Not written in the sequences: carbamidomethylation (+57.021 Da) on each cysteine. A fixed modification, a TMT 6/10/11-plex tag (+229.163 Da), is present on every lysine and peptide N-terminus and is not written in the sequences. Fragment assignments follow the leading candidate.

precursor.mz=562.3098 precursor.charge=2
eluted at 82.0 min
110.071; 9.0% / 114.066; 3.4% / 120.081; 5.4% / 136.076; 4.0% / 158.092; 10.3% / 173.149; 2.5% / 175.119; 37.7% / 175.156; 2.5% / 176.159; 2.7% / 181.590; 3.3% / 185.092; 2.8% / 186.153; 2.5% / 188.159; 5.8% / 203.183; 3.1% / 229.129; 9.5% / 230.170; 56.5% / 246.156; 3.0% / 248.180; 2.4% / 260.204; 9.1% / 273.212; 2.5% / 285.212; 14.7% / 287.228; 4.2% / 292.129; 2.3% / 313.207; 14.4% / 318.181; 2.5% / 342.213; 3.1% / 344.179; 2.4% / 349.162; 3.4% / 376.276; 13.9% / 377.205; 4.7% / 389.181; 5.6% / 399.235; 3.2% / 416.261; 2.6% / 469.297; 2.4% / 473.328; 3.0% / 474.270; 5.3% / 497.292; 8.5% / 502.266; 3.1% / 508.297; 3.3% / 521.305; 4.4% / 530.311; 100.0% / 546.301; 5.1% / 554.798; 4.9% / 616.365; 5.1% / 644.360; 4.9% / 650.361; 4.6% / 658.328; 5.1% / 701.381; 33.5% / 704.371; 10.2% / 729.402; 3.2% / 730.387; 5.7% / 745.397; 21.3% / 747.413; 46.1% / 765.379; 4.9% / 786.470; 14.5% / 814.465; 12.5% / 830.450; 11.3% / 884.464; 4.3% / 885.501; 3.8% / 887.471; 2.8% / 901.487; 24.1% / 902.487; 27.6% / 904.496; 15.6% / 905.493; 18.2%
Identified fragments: y1 = 175.12, y2 = 246.16, y4 = 416.26, y6 = 650.36, y7 = 747.41, b1 = 377.21, b5 = 765.38, y1-NH3 = 158.09, y2-NH3 = 229.13, y3-NH3 = 342.21, y4-NH3 = 399.24, y5-NH3 = 546.30, y7-H2O = 729.40, y7-NH3 = 730.39, b3-CH4SO = 497.29, b4-CH4SO = 644.36, b5-CH4SO = 701.38, b6-CH4SO = 814.47, b7-CH4SO = 885.50, parent-CH4SO^2+ = 530.31, int(SFG) = 292.13, int(FGL) = 318.18, int(PSFG) = 389.18, int(PSFGL) = 502.27, Imm-F = 120.08, whole tag = 230.17
Assignment: M(ox)PSFGLAR, probability 0.99
Modifications: oxidation on M1
Formula: C47[13C]4H83N12[15N]O13S
Monoisotopic mass: 1122.6059 Da
Precursor mass error: -0.7 ppm
Neutral mass: 1122.605 Da
Residues the ladder does not order: S3-F4

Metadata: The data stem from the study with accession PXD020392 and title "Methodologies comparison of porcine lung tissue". Species sampled: Sus scrofa domesticus. The study compares lung proteomes of control pigs and pigs that breathed hydrogen sulfide, using this as a test case for MS2, SPS-MS3 and real-time-search MS3 acquisition of TMT-labelled peptides. All conditions are pooled in one TMT 11-plex, so each run holds a mix of control and H2S samples and differs only in acquisition method. Recorded for this sample: material: lung tissue; tmt mix: control and hydrogen sulfide inhalation lung samples; fraction: fraction 4. Enzymatic digestion was performed using trypsin. Mass spectrometer: Orbitrap Fusion Lumos. Fragmentation method: HCD.